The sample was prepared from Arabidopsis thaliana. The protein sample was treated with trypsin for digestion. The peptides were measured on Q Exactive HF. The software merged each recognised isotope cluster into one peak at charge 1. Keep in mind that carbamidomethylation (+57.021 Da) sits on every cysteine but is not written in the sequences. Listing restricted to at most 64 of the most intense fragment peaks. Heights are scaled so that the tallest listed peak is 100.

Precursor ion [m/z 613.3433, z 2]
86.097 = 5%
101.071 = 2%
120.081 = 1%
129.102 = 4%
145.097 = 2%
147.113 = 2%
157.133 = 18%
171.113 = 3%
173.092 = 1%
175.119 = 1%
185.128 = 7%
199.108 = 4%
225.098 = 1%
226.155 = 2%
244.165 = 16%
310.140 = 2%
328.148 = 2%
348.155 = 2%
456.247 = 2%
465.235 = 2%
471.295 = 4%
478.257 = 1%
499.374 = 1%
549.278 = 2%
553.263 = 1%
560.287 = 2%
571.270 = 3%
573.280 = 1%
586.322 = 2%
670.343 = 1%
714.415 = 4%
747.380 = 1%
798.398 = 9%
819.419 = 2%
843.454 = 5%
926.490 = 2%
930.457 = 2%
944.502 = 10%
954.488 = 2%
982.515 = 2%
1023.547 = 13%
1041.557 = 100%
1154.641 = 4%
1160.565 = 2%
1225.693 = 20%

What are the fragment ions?
147.113: y1+ | 244.165: y2+ | 471.295: y4+ | 586.322: y5+ | 714.415: y6+ | 843.454: y7+ | 944.502: y8+ | 1041.557: y9+ | 1154.641: y10+ | 185.128: b2+ | 982.515: b9+ | 129.102: y1-H2O+ | 226.155: y2-H2O+ | 926.490: y8-H2O+ | 1023.547: y9-H2O+ | 157.133: a2+ | 171.113: internal-PT-CO | 199.108: internal-PT | 310.140: internal-PTE-H2O | 328.148: internal-PTE | 456.247: internal-PTEK | 571.270: internal-PTEKD | 670.343: internal-PTEKDV | 86.097: imm L/I | 101.071: imm Q

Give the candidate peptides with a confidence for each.
ALPTEKDVQPK - 0.99

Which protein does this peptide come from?
Large ribosomal subunit protein eL20y (RPL18AB, P51418), residues 15 to 25; the same sequence is also encoded elsewhere (other genes: 2).

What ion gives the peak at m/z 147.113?
m/z 147.113, ion y1+, the last residue (K), charge 1+.